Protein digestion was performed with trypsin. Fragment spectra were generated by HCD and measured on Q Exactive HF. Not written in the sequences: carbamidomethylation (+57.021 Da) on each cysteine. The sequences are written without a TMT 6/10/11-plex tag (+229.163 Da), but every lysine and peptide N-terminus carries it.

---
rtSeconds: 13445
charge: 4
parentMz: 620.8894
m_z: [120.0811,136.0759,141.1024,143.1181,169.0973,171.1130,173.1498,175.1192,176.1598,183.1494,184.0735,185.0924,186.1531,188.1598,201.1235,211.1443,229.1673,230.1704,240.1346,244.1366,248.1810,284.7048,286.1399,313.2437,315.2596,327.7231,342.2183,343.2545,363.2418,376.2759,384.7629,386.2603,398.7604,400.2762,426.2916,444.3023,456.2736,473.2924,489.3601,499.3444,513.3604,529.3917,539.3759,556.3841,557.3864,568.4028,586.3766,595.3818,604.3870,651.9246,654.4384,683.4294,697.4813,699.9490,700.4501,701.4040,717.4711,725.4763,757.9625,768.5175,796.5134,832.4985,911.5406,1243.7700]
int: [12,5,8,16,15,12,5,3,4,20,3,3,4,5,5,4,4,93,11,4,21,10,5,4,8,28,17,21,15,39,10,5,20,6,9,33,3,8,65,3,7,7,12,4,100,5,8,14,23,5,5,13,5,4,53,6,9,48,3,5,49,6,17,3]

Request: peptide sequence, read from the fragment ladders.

The precursor's neutral mass is 2479.528 Da, given m/z 620.8894 and charge 4+.

y ladder, read from the C-terminal end, beginning with water plus a proton (19.018):
y1 376.2759: +357.2581 = K(+229.16)
y2 489.3601: +113.0842 = L/I
y3 604.3870: +115.0269 = D
y4 717.4711: +113.0841 = L/I
y5 832.4985: +115.0274 = D
From the last y ion to the intact peptide (MH+): 1648.04 = residues not identified by this step

b ladder as read from the N-terminus, with a proton (1.007) as the base:
b1 343.2545: +342.2472 = L/I with the terminal +229.16
b2 444.3023: +101.0478 = T
b3 557.3864: +113.0841 = L/I
b4 654.4384: +97.0520 = P
b5 725.4763: +71.0379 = A
b6 796.5134: +71.0371 = A

From b 796.5134, y 832.4985 and the neutral mass: 852.53 = residues not identified by this step

These steps get as far as LTLPAA[gap 852.53]DLDLK, leaving the gaps open. L stands for leucine or isoleucine, which have the same mass.

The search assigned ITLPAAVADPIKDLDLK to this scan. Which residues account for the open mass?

Gap 852.53 -> VADPIK[+229.1629] (852.527)
Peptide mass: 2479.523 Da (calculated).

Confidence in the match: very strong
Assigned peaks:
mz,ion
376.2759,y1
489.3601,y2
604.3870,y3
717.4711,y4
832.4985,y5
595.3818,y6^2
651.9246,y7^2
700.4501,y8^2
757.9625,y9^2
343.2545,b1
444.3023,b2
557.3864,b3
654.4384,b4
725.4763,b5
796.5134,b6
586.3766,y3-H2O
426.2916,b2-H2O
539.3759,b3-H2O
315.2596,a1
529.3917,a3
697.4813,a5
768.5175,a6
141.1024,int. PA-CO
143.1181,int. AV-CO
169.0973,int. PA
171.1130,int. AV
183.1494,int. LP-CO
211.1443,int. LP
240.1346,int. PAA
286.1399,int. VAD
473.2924,int. KD
568.4028,int. PIK
683.4294,int. DPIK
701.4040,int. KDLD
911.5406,int. PIKDLD
230.1704,intact tag